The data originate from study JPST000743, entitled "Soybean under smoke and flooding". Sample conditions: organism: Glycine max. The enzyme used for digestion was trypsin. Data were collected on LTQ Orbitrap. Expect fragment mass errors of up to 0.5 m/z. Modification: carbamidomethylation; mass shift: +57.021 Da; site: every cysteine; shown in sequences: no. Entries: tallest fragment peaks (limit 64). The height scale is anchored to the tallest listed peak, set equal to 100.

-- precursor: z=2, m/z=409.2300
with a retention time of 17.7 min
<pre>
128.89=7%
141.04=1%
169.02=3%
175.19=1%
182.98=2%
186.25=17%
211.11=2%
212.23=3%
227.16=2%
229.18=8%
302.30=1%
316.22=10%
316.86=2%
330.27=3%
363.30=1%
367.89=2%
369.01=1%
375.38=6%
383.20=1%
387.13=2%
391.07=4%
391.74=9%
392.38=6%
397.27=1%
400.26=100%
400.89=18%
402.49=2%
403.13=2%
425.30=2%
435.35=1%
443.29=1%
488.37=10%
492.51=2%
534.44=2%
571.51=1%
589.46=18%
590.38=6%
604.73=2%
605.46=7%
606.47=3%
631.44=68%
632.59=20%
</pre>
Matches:
* NNTLSLR [70%]
* NNTISLR [20%]
Leucine and isoleucine cannot be told apart here.
Peak labels (first sequence):
175.19 → y1
375.38 → y3
488.37 → y4
589.46 → y5
229.18 → b2
330.27 → b3
443.29 → b4
211.11 → b2-H2O
212.23 → b2-NH3
425.30 → b4-H2O
400.26 → p-H2O++
590.38 → y5 isotope